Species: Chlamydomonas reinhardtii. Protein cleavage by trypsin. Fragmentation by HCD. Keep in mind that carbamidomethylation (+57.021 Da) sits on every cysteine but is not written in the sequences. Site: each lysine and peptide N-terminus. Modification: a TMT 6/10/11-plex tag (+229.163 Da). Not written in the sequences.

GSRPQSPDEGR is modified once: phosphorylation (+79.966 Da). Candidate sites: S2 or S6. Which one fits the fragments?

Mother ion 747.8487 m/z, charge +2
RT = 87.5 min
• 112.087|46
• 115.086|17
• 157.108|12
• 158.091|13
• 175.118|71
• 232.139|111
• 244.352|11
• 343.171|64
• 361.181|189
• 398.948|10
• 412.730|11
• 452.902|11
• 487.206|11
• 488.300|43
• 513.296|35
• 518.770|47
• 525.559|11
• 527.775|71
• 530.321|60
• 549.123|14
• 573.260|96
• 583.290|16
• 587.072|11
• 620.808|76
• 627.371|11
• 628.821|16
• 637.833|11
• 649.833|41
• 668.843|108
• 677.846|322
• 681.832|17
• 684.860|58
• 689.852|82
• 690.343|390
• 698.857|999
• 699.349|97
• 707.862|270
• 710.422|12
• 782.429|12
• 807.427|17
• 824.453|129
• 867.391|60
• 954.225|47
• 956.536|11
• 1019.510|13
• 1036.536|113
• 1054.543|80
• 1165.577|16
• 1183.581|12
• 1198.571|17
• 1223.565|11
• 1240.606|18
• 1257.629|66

The site is S6, and the peptide is written GSRPQS[Phospho]PDEGR. The observation of b3 at 530.321 and b4 at 627.371 is consistent with S6 and inconsistent with S2.

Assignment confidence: very strong
Fragment assignments: 175.118 -> y1 +R, 232.139 -> y2 +G, 361.181 -> y3 +E, 573.260 -> y5 +PD, 530.321 -> b3 +GSR, 627.371 -> b4 +P, 157.108 -> y1-H2O, 158.091 -> y1-NH3, 343.171 -> y3-H2O, 867.391 -> y8-H3PO4, 513.296 -> b3-NH3, 824.453 -> b6-H3PO4, 412.730 -> b6-H3PO4(2+), 1036.536 -> b8-H3PO4, 518.770 -> b8-H3PO4(2+), 1165.577 -> b9-H3PO4, 583.290 -> b9-H3PO4(2+), 698.857 -> prec-H3PO4(2+), 112.087 -> imm R-NH3